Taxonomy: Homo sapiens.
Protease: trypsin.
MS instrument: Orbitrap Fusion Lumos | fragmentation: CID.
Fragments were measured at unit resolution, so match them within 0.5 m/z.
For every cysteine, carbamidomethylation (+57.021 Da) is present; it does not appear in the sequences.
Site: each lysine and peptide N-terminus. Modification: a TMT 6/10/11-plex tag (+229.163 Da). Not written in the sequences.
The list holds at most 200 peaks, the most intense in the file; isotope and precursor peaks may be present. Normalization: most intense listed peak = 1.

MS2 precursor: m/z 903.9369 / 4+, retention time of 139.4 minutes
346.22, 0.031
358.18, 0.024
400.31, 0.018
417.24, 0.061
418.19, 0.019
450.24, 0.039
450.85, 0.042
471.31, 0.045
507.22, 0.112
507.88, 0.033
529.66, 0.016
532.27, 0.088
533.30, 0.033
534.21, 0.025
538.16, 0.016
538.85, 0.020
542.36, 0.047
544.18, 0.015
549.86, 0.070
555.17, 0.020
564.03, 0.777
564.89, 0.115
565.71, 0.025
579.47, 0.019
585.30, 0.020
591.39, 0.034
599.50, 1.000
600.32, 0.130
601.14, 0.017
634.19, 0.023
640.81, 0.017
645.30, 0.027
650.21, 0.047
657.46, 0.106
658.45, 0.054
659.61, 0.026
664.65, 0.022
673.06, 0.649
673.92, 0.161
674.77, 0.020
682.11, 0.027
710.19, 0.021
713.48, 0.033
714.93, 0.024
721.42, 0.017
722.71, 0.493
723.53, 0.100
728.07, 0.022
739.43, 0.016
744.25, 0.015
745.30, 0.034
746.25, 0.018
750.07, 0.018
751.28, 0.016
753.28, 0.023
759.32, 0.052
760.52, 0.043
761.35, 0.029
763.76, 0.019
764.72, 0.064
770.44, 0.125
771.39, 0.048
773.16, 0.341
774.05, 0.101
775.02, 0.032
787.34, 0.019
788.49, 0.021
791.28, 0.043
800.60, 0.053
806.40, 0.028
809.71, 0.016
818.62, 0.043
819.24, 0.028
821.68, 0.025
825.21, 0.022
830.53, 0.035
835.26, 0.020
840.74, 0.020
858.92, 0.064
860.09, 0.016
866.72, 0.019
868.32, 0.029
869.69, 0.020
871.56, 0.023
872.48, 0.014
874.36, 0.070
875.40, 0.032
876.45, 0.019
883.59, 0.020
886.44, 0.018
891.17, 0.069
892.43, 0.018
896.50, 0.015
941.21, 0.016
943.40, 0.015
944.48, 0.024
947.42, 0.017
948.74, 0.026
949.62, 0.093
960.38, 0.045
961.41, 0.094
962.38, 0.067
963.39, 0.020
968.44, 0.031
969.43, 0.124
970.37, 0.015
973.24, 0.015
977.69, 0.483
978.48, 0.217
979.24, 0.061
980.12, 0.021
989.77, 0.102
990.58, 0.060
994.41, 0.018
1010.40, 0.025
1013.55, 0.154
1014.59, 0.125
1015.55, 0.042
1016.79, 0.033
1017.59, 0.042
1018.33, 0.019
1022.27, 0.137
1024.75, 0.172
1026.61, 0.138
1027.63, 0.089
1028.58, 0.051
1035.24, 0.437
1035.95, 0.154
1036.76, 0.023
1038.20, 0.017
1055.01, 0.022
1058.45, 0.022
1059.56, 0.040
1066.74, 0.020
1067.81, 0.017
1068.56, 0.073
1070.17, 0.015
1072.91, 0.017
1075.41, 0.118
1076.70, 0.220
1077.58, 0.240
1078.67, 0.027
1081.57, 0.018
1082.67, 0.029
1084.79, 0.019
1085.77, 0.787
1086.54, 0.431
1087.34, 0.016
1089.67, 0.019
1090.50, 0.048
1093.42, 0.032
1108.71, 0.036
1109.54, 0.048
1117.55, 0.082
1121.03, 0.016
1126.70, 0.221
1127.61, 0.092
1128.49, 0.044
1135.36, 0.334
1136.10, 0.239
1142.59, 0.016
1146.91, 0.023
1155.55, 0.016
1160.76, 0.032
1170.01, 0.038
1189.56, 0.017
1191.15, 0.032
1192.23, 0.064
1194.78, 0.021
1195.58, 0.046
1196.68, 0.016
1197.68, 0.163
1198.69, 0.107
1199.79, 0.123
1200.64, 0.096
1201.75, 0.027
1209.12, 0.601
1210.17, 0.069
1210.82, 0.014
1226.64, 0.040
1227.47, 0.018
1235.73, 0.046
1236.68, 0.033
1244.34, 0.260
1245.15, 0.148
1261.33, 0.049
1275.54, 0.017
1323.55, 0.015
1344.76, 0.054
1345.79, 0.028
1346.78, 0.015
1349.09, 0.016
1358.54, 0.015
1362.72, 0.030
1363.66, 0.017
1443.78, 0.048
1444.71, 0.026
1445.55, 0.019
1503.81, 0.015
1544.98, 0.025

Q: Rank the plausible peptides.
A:
1) QLADLENLAFVTDGNFDSASSLNSDNLDAGNR: firm

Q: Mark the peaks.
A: y3 +GNR 346.22; y4 +A 417.24; y5 +D 532.27; y6 +L 645.30; y7 +N 759.32; y8 +D 874.36; y9 +S 961.41; y10 +N 1075.41; y13 +SSL 1362.72; y19++ 977.69; y20++ +D 1035.24; y21++ +T 1085.77; y22++ +V 1135.36; y24++ +AF 1244.34; b1 +Q 358.18; b2 +L 471.31; b3 +A 542.36; b4 +D 657.46; b5 +L 770.44; b7 +EN 1013.55; b8 +L 1126.70; b8++ 564.03; b9 +A 1197.68; b9++ 599.50; b10 +F 1344.76; b10++ 673.06; b11 +V 1443.78; b11++ 722.71; b12 +T 1544.98; b12++ 773.16; b16++ 989.77; y21-H2O++ 1076.70; y4 M+1 418.19; y5 M+1 533.30; b4 M+1 658.45; b5 M+1 771.39; y8 M+1 875.40; y9 M+1 962.38; b7 M+1 1014.59; b8 M+1 1127.61; b9 M+1 1198.69; b10 M+1 1345.79; y13 M+1 1363.66; b11 M+1 1444.71

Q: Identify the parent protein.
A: tRNA (guanine(27)-N(2))-dimethyltransferase (TRMT1L, Q7Z2T5), residues 87 to 118.

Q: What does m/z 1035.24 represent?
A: m/z 1035.24 is labelled y20++, which refers to the last 20 residues (DGNFDSASSLNSDNLDAGNR), charge 2+.

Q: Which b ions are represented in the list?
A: b1, b2, b3, b4, b5, b7, b8, b9, b10, b11, b12 and b16.

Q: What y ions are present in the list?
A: y3, y4, y5, y6, y7, y8, y9, y10, y13, y19, y20, y21, y22 and y24.